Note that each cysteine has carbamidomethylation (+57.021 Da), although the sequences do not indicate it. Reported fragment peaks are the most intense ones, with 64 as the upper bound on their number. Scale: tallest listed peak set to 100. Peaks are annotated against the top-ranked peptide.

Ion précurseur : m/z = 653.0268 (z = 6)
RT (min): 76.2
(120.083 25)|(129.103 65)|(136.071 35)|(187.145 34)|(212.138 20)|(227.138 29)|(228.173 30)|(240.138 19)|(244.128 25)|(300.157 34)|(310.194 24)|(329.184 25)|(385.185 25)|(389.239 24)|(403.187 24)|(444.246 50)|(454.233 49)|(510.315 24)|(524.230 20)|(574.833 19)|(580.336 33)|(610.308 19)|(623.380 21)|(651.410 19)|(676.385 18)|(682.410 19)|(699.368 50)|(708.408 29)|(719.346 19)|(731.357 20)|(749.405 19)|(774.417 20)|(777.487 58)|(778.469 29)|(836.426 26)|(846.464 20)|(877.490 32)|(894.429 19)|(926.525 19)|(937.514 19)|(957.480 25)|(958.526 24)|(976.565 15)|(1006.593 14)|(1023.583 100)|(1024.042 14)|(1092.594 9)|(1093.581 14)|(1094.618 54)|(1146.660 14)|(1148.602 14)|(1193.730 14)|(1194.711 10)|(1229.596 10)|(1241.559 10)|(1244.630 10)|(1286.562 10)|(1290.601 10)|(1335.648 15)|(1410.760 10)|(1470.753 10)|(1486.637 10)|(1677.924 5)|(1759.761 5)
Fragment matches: 129.103 -> y_1-H2O+, 240.138 -> b_2-NH3+, 244.128 -> int TAA, 300.157 -> int ALD, 329.184 -> y_3-H2O+, 444.246 -> y_4+, 454.233 -> b_4-NH3+, 676.385 -> y_14++, 699.368 -> y_7+, 926.525 -> y_9+, 958.526 -> b_18-H2O++, 1023.583 -> y_10+, 1024.042 -> b_19++, 1094.618 -> y_11+
Assignment: QKDVKPKPTPIDDTAALDILSSDLSAVAPVKPSAPEAK, probability 0.60
Measured neutral mass: 3912.117 Da

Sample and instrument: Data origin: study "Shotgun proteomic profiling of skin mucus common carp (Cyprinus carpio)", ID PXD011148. Taxon: Cyprinus carpio. The sample: material: skin mucus; treatment: Ichthyophthirius multifiliis exposure by cohabitation; time: 1 day post-exposure; group: exposed 1 day. Proteolysis: trypsin. Spectrometer: TripleTOF 5600.